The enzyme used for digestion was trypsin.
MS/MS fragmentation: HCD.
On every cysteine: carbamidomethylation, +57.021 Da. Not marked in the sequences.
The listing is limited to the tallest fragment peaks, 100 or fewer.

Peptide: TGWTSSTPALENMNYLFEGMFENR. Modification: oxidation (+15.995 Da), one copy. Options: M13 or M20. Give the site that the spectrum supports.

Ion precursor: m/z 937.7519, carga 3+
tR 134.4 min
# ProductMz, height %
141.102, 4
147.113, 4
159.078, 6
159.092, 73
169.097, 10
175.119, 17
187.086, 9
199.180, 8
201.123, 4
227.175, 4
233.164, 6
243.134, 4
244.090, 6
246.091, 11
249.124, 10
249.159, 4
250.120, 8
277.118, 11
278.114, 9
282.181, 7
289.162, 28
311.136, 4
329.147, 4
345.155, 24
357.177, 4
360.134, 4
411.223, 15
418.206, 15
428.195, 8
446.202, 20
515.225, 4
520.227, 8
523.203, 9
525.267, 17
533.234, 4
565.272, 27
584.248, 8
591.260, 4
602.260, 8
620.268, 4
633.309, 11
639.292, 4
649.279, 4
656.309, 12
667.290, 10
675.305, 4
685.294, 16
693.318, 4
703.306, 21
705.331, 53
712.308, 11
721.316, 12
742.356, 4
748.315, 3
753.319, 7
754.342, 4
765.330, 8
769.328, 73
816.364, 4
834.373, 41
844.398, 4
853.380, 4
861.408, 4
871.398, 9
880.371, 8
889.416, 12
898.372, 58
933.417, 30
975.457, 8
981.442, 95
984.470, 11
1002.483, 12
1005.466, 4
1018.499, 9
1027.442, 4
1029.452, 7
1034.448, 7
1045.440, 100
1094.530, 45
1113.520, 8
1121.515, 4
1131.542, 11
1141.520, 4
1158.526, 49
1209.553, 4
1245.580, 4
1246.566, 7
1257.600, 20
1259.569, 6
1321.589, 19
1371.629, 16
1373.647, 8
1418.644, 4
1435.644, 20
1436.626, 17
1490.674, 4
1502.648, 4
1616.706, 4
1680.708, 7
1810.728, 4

The observation of y6 at 769.328, y7 at 898.372 and y8 at 1045.440 is consistent with M20 and inconsistent with M13. The answer is M20, corresponding to TGWTSSTPALENMNYLFEGM(ox)FENR.

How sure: firm
Peak assignments: 141.102 = internal PA-CO, 159.078 = b2, 159.092 = imm(W), 169.097 = internal PA, 175.119 = y1, 243.134 = internal LE, 246.091 = internal NM, 249.124 = internal FE-CO, 250.120 = internal NY-CO, 277.118 = internal FE, 278.114 = internal NY, 282.181 = internal PAL, 289.162 = y2, 345.155 = b3, 357.177 = internal LEN, 360.134 = internal NMN, 411.223 = internal PALE, 418.206 = y3, 428.195 = b4-H2O, 446.202 = b4, 515.225 = b5-H2O, 525.267 = internal PALEN, 533.234 = b5, 565.272 = y4, 602.260 = b6-H2O, 620.268 = b6, 656.309 = internal PALENM, 693.318 = a7, 703.306 = b7-H2O, 705.331 = y6-CH4SO, 712.308 = y5, 721.316 = b7, 769.328 = y6, 834.373 = y7-CH4SO, 861.408 = a9, 871.398 = b9-H2O, 880.371 = y7-H2O, 889.416 = b9, 898.372 = y7, 981.442 = y8-CH4SO, 984.470 = b10-H2O, 1002.483 = b10, 1027.442 = y8-H2O, 1045.440 = y8, 1094.530 = y9-CH4SO, 1113.520 = b11-H2O, 1131.542 = b11, 1158.526 = y9, 1245.580 = b12, 1321.589 = y10, 1371.629 = y11-CH4SO, 1435.644 = y11, 1490.674 = b14, 1680.708 = y13